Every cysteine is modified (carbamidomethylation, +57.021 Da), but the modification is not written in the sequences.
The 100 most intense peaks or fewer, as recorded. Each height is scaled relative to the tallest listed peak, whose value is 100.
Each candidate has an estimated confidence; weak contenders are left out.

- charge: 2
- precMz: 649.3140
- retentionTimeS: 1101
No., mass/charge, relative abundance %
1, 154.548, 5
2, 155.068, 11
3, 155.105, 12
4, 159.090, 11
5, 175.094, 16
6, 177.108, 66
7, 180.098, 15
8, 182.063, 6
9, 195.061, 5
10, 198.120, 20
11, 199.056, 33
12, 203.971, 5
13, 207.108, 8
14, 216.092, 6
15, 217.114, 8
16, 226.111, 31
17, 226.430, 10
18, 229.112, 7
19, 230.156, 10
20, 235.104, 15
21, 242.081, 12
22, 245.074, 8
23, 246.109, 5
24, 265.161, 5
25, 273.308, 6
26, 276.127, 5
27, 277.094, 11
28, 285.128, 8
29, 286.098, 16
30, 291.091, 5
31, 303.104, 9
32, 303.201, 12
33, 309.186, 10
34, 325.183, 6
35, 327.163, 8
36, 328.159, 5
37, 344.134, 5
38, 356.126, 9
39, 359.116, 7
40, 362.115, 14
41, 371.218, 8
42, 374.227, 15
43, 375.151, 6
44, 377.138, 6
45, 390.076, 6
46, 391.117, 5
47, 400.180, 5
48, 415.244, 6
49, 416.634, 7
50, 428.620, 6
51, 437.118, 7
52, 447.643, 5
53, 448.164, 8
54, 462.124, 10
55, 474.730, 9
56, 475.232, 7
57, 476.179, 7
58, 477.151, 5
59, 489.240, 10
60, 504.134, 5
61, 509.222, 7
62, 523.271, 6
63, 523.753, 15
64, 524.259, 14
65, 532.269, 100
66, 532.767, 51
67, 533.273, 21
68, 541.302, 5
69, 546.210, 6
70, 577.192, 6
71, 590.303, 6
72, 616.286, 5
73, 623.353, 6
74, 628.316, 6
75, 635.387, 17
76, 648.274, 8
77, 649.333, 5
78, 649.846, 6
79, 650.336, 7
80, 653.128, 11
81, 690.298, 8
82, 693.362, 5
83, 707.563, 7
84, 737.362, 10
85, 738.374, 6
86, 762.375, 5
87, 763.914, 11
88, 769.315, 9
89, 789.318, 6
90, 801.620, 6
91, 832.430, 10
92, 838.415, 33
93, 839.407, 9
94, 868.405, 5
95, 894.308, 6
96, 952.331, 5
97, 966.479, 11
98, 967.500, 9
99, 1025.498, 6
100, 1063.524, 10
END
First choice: FSPQTFTDNIK (confidence 99%)
Mods: none
Share of listed intensity explained: 33%
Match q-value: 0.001
Measured neutral mass: 1296.613 Da
Assignments: 532.269 -> y9^2, 532.767 -> y9^2 iso1, 838.415 -> y7, 533.273 -> y9^2 iso2, 235.104 -> b2, 523.753 -> y9-NH3^2, 374.227 -> y3, 524.259 -> y9-NH3^2 iso1, 966.479 -> y8, 1063.524 -> y9, 737.362 -> y6, 839.407 -> y7 iso1, 474.730 -> y8-H2O^2, 690.298 -> b6-H2O, 207.108 -> a2, 327.163 -> internal PQT, 475.232 -> y8-H2O^2 iso1, 590.303 -> y5, 738.374 -> y6 iso1, 523.271 -> y9-H2O^2

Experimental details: Sample conditions: treatment: microcystin-LR. The protease here was trypsin.